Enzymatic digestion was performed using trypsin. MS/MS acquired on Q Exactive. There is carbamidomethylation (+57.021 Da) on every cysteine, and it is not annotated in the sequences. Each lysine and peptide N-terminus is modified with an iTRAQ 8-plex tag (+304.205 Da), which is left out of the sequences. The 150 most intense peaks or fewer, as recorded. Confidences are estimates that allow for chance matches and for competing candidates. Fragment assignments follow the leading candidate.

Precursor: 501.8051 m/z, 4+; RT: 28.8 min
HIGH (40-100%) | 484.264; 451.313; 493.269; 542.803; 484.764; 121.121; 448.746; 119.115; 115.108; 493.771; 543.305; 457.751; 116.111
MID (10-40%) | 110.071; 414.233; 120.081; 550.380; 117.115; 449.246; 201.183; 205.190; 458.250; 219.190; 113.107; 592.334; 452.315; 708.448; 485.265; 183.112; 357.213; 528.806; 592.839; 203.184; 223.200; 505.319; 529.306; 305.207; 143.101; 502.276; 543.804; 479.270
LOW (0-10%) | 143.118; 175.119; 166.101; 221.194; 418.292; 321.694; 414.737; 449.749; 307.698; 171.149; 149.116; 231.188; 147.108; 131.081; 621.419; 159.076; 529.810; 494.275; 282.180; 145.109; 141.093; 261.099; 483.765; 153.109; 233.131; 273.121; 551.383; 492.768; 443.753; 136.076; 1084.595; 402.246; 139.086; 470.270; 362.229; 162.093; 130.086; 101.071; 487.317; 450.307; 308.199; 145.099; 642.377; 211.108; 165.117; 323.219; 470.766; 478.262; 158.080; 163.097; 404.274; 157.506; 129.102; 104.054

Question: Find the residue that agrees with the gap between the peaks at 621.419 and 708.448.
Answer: Taking the difference yields 87.029, in agreement with serine (S), residue mass 87.032.

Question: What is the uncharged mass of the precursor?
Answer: The calculation (m/z − 1.00728) × 4 returns 2003.191 Da.

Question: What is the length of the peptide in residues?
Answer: It has 14 residues.

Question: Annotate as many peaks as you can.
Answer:
- 451.31: y1+
- 550.38: y2+
- 621.42: y3+
- 708.45: y4+
- 418.29: b1+
- 505.32: b2+
- 642.38: b3+
- 321.69: b3++
- 357.21: b4++
- 414.23: b5++
- 457.75: b6++
- 493.27: b7++
- 1084.60: b8+
- 542.80: b8++
- 592.33: b9++
- 487.32: b2-H2O+
- 448.75: b6-H2O++
- 484.26: b7-H2O++
- 131.08: int SA-CO
- 159.08: int SA
- 110.07: imm H
- 305.21: whole tag
- 113.11: reporter
- 115.11: reporter
- 116.11: reporter
- 117.12: reporter
- 119.12: reporter
- 121.12: reporter
- 414.74: b5++ M+1
- 449.25: b6-H2O++ M+1
- 449.75: b6-H2O++ M+2
- 452.32: y1+ M+1
- 458.25: b6++ M+1
- 484.76: b7-H2O++ M+1
- 485.27: b7-H2O++ M+2
- 493.77: b7++ M+1
- 494.28: b7++ M+2
- 543.31: b8++ M+1
- 543.80: b8++ M+2
- 551.38: y2+ M+1
- 592.84: b9++ M+1

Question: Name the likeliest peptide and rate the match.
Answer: LSHANSAVVLSAVK [near certain]

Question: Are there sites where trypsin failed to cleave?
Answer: None.

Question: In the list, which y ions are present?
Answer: y1, y2, y3 and y4.

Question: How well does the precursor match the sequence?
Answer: Since the calculated m/z is 501.8070, the error works out to -3.8 ppm.